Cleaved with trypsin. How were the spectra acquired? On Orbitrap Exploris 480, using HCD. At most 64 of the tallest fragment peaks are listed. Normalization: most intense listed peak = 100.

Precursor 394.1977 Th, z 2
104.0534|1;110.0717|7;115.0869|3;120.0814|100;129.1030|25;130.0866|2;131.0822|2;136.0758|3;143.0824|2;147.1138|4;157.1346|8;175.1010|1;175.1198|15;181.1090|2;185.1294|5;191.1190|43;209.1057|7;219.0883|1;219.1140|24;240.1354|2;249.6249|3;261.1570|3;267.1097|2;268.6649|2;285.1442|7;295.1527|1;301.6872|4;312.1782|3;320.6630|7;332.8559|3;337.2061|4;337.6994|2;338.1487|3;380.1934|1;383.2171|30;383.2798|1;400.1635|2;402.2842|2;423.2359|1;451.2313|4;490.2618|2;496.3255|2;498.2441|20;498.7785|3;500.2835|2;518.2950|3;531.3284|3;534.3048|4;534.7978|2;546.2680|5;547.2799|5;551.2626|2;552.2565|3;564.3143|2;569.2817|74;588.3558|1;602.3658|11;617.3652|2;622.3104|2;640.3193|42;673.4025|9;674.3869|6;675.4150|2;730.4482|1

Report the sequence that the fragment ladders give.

Converting the precursor at m/z 394.1977 (2+) to neutral mass gives 786.381 Da.

y ions in order from the C-terminus, measured from water plus a proton (19.018):
y1 175.1198: +156.1020 = R
y2 312.1782: +137.0584 = H
y3 383.2171: +71.0389 = A
y4 498.2441: +115.0270 = D
y5 569.2817: +71.0376 = A
y6 640.3193: +71.0376 = A
Going from the last y ion to the whole peptide (MH+): 147.07 = F

matched_peptide = FAADAHR; calculated_mass = 786.377 Da.

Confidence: 0.99
Fragment matches: immonium H (110.0717) | int(AA-CO) (115.0869) | immonium F (120.0814) | int(AA) (143.0824) | y1 (175.1198) | int(AH-CO) (181.1090) | a2 (191.1190) | int(AH) (209.1057) | b2 (219.1140) | y4++ (249.6249) | y5++ (285.1442) | y2-NH3 (295.1527) | y2 (312.1782) | y6++ (320.6630) | y3 (383.2171) | y4 (498.2441) | y5-NH3 (552.2565) | y5 (569.2817) | y6-H2O (622.3104) | y6 (640.3193)
Probable co-eluting peptide: IAHEIVEKNK/3 at m/z 394.23, with y1 (147.1138) | b2 (185.1294) | y2 (261.1570) | b4 (451.2313) | y4 (518.2950) | b5 (564.3143) | y5 (617.3652) | y6 (730.4482)